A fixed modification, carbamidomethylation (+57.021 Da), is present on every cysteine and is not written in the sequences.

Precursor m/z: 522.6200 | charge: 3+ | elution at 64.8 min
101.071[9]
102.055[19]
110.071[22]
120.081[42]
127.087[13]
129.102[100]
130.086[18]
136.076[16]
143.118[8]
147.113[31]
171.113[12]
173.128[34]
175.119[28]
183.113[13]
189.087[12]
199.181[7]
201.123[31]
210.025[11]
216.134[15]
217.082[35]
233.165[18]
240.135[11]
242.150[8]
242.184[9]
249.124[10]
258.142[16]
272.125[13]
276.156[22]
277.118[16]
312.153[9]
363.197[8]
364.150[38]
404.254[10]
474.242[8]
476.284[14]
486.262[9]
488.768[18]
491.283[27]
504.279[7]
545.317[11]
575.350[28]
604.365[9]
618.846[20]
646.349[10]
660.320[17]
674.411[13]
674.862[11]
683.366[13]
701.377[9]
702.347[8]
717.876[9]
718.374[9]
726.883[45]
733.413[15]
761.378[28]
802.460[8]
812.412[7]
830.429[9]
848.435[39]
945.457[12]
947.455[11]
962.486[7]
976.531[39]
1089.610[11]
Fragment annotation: imm(E) at 102.055; imm(F) at 120.081; y1-H2O+ at 129.102; y1-NH3+ at 130.086; y1+ at 147.113; a2+ at 173.128; b2-H2O+ at 183.113; SE-CO internal at 189.087; b2+ at 201.123; SK internal at 216.134; SE internal at 217.082; IK internal at 242.184; EF-CO internal at 249.124; y2-H2O+ at 258.142; y2+ at 276.156; EF internal at 277.118; b3-H2O+ at 312.153; SEF internal at 364.150; y3+ at 404.254; y8++ at 488.768; y4+ at 491.283; FIKD internal at 504.279; y9++ at 545.317; y5+ at 604.365; y10++ at 618.846; y11-NH3++ at 674.862; y11++ at 683.366; y12-H2O++ at 717.876; y12-NH3++ at 718.374; y12++ at 726.883; y6+ at 733.413; y7-H2O+ at 830.429; y7+ at 848.435; b8-NH3+ at 945.457; b8+ at 962.486; y8+ at 976.531; y9+ at 1089.610
Sequence: LSEFIKDELSKEK 0.99
Modifications: none
Chemical formula: C70H116N16O24
Calculated monoisotopic mass: 1564.8348 Da
Precursor error: +2.1 ppm
Matched intensity: 69%
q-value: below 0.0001
From protein: Complement component 1 Q subcomponent-binding protein, mitochondrial (DPMN_009224, A0A9D4MZ78)
Location: 35-47
Measured neutral mass: 1564.838 Da

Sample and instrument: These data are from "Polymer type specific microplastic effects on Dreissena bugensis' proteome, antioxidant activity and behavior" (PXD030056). Sample organism: Dreissena rostriformis bugensis. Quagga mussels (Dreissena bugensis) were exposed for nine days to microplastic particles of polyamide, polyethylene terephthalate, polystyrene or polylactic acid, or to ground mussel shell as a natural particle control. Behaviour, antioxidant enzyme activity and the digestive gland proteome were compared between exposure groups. Sample conditions: material: digestive gland. The enzyme used for digestion was trypsin. Which instrument? Q Exactive HF-X.